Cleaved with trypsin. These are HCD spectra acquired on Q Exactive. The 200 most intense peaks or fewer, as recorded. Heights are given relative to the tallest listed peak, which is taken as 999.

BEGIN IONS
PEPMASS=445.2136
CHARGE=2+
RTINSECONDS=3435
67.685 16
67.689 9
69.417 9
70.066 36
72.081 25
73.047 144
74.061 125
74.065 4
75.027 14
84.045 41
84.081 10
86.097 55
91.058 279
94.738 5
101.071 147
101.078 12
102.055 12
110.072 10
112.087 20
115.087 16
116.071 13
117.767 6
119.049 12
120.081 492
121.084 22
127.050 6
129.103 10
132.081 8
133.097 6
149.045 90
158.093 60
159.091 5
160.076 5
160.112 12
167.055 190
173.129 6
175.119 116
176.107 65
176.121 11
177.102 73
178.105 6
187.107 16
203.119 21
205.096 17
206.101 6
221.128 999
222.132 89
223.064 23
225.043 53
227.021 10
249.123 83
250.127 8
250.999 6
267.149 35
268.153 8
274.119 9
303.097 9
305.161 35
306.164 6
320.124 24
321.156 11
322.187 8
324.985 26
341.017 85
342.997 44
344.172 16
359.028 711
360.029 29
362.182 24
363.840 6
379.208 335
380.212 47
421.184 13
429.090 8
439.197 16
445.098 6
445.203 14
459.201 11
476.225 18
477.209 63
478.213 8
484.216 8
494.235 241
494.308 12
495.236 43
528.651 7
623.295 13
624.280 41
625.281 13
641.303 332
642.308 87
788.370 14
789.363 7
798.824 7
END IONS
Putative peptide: TFFN[+0.9840]GFR (99%)
PTMs: deamidation on N4; Calculated monoisotopic mass: 888.4130 Da; Share of listed intensity explained: 58%; Bond coverage: 6 of 6; Precursor neutral mass: 888.413 Da
Interpreted peaks: 74.061 (a1), 112.087 (imm(R-NH3)), 120.081 (imm(F)), 121.084 (imm(F) M+1), 158.093 (y1-NH3), 175.119 (y1), 176.121 (y1 M+1), 177.102 (internal-GF-CO), 178.105 (internal-GF-CO M+1), 205.096 (internal-GF), 206.101 (internal-GF M+1), 221.128 (a2), 222.132 (a2 M+1), 249.123 (b2), 250.127 (b2 M+1), 305.161 (y2-NH3), 306.164 (y2-NH3 M+1), 320.124 (internal-FN[+0.9840]G), 321.156 (y5^2), 322.187 (y2), 362.182 (y3-NH3), 379.208 (y3), 380.212 (y3 M+1), 476.225 (y4-H2O), 477.209 (y4-NH3), 478.213 (y4-NH3 M+1), 494.235 (y4), 495.236 (y4 M+1), 624.280 (y5-NH3), 625.281 (y5-NH3 M+1), 641.303 (y5), 642.308 (y5 M+1), 788.370 (y6)